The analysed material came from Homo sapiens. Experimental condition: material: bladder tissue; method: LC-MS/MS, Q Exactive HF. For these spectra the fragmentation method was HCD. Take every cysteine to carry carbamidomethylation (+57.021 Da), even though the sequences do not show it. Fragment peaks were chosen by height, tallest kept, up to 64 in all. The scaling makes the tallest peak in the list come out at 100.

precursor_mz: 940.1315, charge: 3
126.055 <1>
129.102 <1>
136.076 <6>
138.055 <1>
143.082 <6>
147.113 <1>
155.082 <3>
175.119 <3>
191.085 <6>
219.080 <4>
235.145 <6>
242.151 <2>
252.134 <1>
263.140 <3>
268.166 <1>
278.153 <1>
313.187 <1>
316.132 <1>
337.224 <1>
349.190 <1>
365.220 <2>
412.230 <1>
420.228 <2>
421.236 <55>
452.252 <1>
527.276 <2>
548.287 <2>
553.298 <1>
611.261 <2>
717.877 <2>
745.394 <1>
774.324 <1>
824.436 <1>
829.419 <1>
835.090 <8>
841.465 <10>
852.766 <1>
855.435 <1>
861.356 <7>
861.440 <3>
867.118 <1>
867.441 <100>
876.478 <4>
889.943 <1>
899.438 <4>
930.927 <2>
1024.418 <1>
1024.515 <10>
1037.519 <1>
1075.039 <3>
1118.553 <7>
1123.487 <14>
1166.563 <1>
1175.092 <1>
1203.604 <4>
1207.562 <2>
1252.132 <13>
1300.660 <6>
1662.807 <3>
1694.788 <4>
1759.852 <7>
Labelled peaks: y1 at 175.119, a2 at 191.085, b2 at 219.080, internal PPG at 252.134, internal PGL at 268.166, b3 at 316.132, internal PPGL at 365.220, y7-H2O++ at 412.230, y7++ at 421.236, internal PPGLS at 452.252, y9++ at 527.276, internal PPGLST at 553.298, y14++ at 717.877, y7-NH3 at 824.436, y25+++ at 835.090, y7 at 841.465, y26+++ at 867.441, y17++ at 889.943, y20++ at 1024.515, y21++ at 1075.039, y22++ at 1118.553, y23++ at 1175.092, y24++ at 1203.604, y25++ at 1252.132, y26++ at 1300.660
ID: SMPPGLSTPTASQEGAGPVPDPSQPTRR [90%]
PTMs: none; Elemental formula: C118H192N36O42S; Calculated mass: 2817.3716 Da; Order not shown by the fragments: S1-M2, P9-A11, S12-E14, G15-V19, P20-D21, P22-R27